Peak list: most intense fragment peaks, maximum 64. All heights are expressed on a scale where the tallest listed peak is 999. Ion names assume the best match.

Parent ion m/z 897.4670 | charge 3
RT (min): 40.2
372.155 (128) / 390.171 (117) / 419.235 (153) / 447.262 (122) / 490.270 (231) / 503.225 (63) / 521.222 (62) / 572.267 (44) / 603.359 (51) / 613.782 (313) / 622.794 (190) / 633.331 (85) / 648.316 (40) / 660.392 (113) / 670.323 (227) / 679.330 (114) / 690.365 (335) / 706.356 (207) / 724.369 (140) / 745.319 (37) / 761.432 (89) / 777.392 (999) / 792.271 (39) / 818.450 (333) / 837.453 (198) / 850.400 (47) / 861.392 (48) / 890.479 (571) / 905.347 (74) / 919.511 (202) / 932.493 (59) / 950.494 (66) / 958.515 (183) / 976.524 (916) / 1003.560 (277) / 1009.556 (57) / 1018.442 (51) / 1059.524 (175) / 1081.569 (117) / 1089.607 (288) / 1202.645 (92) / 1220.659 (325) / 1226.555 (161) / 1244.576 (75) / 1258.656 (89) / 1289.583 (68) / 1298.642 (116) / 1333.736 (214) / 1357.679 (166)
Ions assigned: y3 = 419.235, y4 = 490.270, y5 = 603.359, y6 = 660.392, y7 = 761.432, y8 = 818.450, y9 = 919.511, y10 = 976.524, y11 = 1089.607, y12 = 1220.659, y13 = 1333.736, b3 = 390.171, b7 = 861.392, b10²⁺ = 572.267, b11 = 1244.576, b11²⁺ = 622.794, b12²⁺ = 679.330, b24²⁺ = 1258.656, y10-H2O = 958.515, y12-H2O = 1202.645, b3-H2O = 372.155, b11-H2O = 1226.555, b11-H2O²⁺ = 613.782, b12-H2O²⁺ = 670.323
Putative peptide: EM[+15.9949]LMPKDPNATIIMLGTGTGIAPFR
Match confidence: 0.95
Elemental formula: C118H196N30O35S3; Monoisotopic mass: 2689.3642 Da; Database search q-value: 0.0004; Residues whose order the peaks leave open: E1-L3, M4-D7, P8-A10, P23-F24

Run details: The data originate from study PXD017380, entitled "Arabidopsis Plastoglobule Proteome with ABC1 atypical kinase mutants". Sampled organism(s): Arabidopsis thaliana. Conditions of this sample: strain: Col-0; time: 2.5 weeks growth; medium: soil, 16 hour photoperiod. Protease for the digest: trypsin. Mass spectrometer used: Q Exactive.